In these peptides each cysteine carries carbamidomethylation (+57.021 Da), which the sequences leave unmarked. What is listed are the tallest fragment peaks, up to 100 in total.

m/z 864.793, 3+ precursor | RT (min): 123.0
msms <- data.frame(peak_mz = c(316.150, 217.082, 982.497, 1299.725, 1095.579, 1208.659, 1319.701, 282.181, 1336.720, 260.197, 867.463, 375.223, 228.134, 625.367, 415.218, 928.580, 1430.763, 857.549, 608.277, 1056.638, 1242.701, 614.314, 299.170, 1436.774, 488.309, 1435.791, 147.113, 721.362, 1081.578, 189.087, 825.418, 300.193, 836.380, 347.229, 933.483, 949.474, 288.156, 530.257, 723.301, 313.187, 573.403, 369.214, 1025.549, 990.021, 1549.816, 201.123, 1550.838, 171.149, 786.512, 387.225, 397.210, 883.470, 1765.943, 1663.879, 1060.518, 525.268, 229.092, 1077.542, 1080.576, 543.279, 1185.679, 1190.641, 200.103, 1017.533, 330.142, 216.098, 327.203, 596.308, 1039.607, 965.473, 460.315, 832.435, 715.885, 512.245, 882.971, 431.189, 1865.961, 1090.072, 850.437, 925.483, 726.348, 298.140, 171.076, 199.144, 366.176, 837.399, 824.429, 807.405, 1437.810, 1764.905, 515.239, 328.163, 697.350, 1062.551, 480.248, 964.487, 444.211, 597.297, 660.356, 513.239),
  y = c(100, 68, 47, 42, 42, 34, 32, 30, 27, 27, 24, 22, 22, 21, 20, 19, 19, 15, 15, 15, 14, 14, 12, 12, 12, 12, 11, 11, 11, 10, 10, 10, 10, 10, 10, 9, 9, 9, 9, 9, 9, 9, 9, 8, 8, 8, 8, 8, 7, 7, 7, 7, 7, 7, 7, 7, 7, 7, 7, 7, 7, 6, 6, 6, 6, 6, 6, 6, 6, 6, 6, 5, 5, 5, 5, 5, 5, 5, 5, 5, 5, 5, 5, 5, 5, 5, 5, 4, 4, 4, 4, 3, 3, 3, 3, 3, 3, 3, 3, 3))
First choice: TDVVQALTTNNVQLIDNQHIDLK (near certain)
Explained intensity: 64%
Bond coverage: 20 of 22
Fragment matches:
316.150: b3
217.082: b2
982.497: y8
1095.579: y9
1208.659: y10
1319.701: y11-NH3
1336.720: y11
260.197: y2
867.463: y7
375.223: y3
228.134: internal-VQ
625.367: y5
415.218: b4
614.314: b6
299.170: internal-VQA
488.309: y4
1435.791: y12
147.113: y1
189.087: a2
933.483: y16 2+
288.156: a3
313.187: y5 2+
1025.549: y18 2+
990.021: y17 2+
1549.816: y13
171.149: internal-VV-CO
387.225: a4
397.210: b4-H2O
883.470: y15 2+ isotope
1663.879: y14
525.268: b5-H2O
229.092: internal-NN
1080.576: y19-H2O 2+
543.279: b5
1190.641: y10-H2O
200.103: internal-QA
330.142: internal-TNN
216.098: internal-TN
327.203: internal-VVQ
596.308: b6-H2O
965.473: y8-NH3
832.435: y14 2+
882.971: y15 2+
431.189: internal-TTNN
1865.961: y16
850.437: y7-NH3
298.140: b3-H2O
199.144: internal-VV
366.176: internal-HID
1764.905: y15
328.163: internal-NNV
964.487: y8-H2O
660.356: y11-NH3 2+

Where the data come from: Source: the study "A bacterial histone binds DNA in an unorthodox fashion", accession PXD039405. Conditions of this sample: organism: Bdellovibrio bacteriovorus; material: cells; extract: whole cell extract; method: Q Exactive, HCD, 120 min gradient. Peptides were produced with trypsin as the protease. Fragmentation | HCD.